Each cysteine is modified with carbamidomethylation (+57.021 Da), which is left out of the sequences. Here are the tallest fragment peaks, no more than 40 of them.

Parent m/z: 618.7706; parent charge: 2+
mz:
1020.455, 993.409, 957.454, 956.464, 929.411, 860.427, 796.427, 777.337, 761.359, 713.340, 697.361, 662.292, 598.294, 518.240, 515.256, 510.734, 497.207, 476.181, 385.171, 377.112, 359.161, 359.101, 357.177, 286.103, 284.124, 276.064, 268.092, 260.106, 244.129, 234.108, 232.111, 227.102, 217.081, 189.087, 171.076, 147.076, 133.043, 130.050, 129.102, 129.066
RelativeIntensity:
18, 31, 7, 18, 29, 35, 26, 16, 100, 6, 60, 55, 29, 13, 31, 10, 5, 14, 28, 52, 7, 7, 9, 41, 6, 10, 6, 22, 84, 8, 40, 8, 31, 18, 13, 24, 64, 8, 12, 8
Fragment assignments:
147.076: y1
244.129: y2
515.256: y4
662.292: y5
761.359: y6
860.427: y7
1020.455: y8
510.734: y8^2
217.081: b2
377.112: b3
476.181: b4
993.409: b8
497.207: b8^2
129.066: y1-H2O
130.050: y1-NH3
227.102: y2-NH3
598.294: y5-CH4SO
697.361: y6-CH4SO
796.427: y7-CH4SO
956.464: y8-CH4SO
359.101: b3-H2O
929.411: b8-CH4SO
189.087: a2
232.111: internal CV-CO
260.106: internal CV
276.064: internal DC
518.240: internal VM[+15.9949]RD
133.043: imm(C(cam))
Putative IDs:
1. TDCVVM[+15.9949]RDPQ 0.99
Mods: oxidation on M6
Chemical formula: C48H81N15O19S2
Theoretical neutral mass: 1235.5275 Da
Error: -0.7 ppm
Intensity explained: 84%
Bonds covered: 7 of 9
Observed mass: 1235.527 Da
Peptide ends: one end was not made by the enzyme
Order taken from the database: T1-D2, R7-D8

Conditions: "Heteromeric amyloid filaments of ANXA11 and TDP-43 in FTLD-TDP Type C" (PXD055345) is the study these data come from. The origin of the sample is Homo sapiens. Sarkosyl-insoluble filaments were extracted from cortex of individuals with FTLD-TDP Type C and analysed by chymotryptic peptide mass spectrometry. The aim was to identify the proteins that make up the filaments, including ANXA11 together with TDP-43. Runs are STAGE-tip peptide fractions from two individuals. Sample conditions: material: prefrontal cortex, sarkosyl-insoluble filament extract; clinical group: FTLD-TDP type C; extract: sarkosyl-insoluble, chymotrypsin digest; fraction: 1. Protease used: chymotrypsin. These are HCD spectra acquired on Q Exactive Plus.